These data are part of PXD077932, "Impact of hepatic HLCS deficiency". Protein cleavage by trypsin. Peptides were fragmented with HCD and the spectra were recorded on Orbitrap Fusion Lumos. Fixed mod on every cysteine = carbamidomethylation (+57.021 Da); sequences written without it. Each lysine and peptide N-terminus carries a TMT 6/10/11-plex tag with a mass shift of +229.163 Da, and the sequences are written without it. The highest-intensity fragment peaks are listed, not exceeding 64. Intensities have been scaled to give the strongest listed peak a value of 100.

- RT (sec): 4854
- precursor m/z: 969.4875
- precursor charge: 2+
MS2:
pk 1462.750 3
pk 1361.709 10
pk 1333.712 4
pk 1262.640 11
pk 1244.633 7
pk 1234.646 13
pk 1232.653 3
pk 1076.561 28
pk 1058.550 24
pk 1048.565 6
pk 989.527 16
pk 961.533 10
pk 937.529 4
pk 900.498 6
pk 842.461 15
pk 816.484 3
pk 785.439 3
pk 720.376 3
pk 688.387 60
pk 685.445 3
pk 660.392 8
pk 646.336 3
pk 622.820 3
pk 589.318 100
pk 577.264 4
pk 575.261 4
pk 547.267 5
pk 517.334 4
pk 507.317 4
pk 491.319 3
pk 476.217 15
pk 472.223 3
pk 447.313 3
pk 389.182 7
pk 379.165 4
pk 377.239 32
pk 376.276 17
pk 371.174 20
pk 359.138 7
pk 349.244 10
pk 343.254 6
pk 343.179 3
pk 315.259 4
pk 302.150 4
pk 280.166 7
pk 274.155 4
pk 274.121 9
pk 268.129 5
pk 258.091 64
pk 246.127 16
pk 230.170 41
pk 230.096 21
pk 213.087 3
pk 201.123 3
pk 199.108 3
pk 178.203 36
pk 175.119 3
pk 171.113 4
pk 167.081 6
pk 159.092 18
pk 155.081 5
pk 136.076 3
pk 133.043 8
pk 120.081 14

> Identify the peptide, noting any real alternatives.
{"FPDVPGFSWVTPCIS": "almost certain, 99%"}

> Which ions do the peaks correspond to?
379.165 [y3], 476.217 [y4], 577.264 [y5], 377.239 [b1], 589.318 [b3], 688.387 [b4], 785.439 [b5], 842.461 [b6], 989.527 [b7], 1076.561 [b8], 1262.640 [b9], 1361.709 [b10], 1462.750 [b11], 201.123 [y2-18], 1058.550 [b8-18], 1244.633 [b9-18], 349.244 [a1], 660.392 [a4], 961.533 [a7], 1048.565 [a8], 1234.646 [a9], 1333.712 [a10], 155.081 [internal PG], 171.113 [internal TP-28], 199.108 [internal TP], 213.087 [internal PD], 230.096 [internal PC-28], 258.091 [internal PC], 274.121 [internal SW], 302.150 [internal PGF], 359.138 [internal TPC], 371.174 [internal PCI], 389.182 [internal PGFS], 472.223 [internal TPCI], 575.261 [internal PGFSW], 120.081 [Imm-F], 133.043 [Imm-C(cam)], 159.092 [Imm-W], 230.170 [cleaved tag]

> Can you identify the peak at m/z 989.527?
m/z: 989.527 | Ion: b7 | Description: the first 7 residues (FPDVPGF), charge 1+

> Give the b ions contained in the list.
b1, b3, b4, b5, b6, b7, b8, b9, b10 and b11.

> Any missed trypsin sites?
None were missed.

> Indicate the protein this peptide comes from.
Arginase-1 (Arg1, Q61176), residues 156 to 170.